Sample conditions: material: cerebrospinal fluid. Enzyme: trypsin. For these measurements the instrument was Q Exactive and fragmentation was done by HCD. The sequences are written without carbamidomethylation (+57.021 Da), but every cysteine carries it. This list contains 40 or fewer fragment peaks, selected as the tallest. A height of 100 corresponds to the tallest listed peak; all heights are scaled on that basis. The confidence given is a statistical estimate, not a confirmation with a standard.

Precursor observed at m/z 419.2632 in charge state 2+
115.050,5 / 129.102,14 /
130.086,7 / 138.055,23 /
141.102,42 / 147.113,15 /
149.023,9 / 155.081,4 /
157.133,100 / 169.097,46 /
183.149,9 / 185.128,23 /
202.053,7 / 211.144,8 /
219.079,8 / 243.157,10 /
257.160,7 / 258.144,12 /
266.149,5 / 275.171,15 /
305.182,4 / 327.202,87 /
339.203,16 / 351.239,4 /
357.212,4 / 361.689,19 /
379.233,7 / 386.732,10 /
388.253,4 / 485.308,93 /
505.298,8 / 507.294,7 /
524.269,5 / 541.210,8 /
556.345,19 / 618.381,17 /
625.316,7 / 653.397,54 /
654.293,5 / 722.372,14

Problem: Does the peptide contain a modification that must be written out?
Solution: No.

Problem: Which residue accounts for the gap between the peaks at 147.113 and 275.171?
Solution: The residue mass of glutamine (Q) is 128.059, which matches the gap of 128.058.

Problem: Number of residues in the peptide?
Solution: 8 amino acid residues.

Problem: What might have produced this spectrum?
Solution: ALPAPIQK
Estimated confidence: 0.99

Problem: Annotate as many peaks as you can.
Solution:
mz,ion
129.102,y1-H2O
130.086,y1-NH3
141.102,int PA-CO
147.113,y1
157.133,a2
169.097,int PA
183.149,int LP-CO
185.128,b2
211.144,int LP
243.157,y4^2
257.160,y2-H2O
258.144,y2-NH3
266.149,int PAP
275.171,y2
327.202,y6^2
339.203,int PIQ
379.233,int LPAP
388.253,y3
485.308,y4
507.294,int PAPIQ
556.345,y5
653.397,y6